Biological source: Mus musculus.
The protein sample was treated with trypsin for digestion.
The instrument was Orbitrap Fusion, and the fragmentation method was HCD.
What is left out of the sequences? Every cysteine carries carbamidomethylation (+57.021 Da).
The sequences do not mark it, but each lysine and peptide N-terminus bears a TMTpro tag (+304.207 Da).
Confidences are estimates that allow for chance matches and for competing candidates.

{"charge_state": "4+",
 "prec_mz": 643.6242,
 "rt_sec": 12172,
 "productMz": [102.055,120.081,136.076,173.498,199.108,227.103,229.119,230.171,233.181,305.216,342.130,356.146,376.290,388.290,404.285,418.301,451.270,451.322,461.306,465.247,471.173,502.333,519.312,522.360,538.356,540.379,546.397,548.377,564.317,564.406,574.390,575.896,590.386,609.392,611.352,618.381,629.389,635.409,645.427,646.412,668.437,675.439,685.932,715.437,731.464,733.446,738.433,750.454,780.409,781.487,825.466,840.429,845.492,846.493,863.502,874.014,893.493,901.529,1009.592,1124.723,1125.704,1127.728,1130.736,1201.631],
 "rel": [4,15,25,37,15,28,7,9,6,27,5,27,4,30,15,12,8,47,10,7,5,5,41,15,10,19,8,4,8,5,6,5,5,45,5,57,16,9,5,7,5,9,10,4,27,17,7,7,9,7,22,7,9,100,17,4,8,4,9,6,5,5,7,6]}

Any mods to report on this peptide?
No reportable modification.

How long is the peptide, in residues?
15 residues long.

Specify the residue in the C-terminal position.
Lysine, i.e. K.

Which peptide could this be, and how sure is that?
VDVLDPEELKSESAK
ID confidence: 99%

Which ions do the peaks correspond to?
{"451.322": "y1 +K", "522.360": "y2 +A", "609.392": "y3 +S", "738.433": "y4 +E", "825.466": "y5 +S", "629.389": "y6^2+ +K", "685.932": "y7^2+ +L", "750.454": "y8^2+ +E", "863.502": "y10^2+ +PE", "404.285": "b1 +V", "519.312": "b2 +D", "618.381": "b3 +V", "731.464": "b4 +L", "846.493": "b5 +D", "1201.631": "b8 +PEE", "874.014": "b10^2+ +LK", "376.290": "a1", "590.386": "a3", "199.108": "int(PE-28)", "227.103": "int(PE)", "229.119": "int(LD)", "342.130": "int(DPE)", "356.146": "int(PEE)", "471.173": "int(DPEE)", "546.397": "int(LK)", "675.439": "int(ELK)", "901.529": "int(PEELK)", "102.055": "imm E", "305.216": "whole tag"}

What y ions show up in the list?
y1, y2, y3, y4, y5, y6, y7, y8 and y10.

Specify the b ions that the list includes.
b1, b2, b3, b4, b5, b8 and b10.